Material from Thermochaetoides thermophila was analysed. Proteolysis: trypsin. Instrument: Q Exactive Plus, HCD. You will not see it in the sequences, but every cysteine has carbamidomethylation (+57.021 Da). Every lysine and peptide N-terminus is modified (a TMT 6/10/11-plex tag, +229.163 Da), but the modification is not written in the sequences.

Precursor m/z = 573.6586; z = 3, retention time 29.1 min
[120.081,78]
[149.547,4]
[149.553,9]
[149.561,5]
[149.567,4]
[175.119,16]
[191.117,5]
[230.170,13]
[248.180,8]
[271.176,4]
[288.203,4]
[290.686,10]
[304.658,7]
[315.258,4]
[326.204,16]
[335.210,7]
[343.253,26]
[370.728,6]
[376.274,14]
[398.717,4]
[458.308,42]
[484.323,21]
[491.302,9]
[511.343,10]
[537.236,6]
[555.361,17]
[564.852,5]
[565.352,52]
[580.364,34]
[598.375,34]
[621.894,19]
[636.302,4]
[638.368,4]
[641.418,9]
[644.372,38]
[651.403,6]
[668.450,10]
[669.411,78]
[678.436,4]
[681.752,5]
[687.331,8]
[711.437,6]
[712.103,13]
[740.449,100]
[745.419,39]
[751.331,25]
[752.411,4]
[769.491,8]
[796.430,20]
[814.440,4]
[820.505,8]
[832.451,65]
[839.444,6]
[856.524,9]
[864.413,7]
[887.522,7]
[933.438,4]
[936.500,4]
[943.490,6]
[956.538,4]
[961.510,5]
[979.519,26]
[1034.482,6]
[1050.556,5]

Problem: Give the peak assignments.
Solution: 175.119 = y1, 288.203 = y2, 458.308 = y4, 644.372 = y6, 745.419 = y7, 832.451 = y8, 979.519 = y9, 1050.556 = y10, 343.253 = b1, 511.343 = b3, 598.375 = b4, 669.411 = b5, 740.449 = b6, 887.522 = b7, 271.176 = y2-NH3, 814.440 = y8-H2O, 961.510 = y9-H2O, 580.364 = b4-H2O, 651.403 = b5-H2O, 956.538 = b8-H2O, 315.258 = a1, 641.418 = a5, 120.081 = immonium F, 230.170 = tag ion

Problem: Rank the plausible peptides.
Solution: LPASAAFSTADGLIR (0.99)

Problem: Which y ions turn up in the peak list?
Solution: y1, y2, y4, y6, y7, y8, y9 and y10.

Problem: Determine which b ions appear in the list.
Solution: b1, b3, b4, b5, b6 and b7.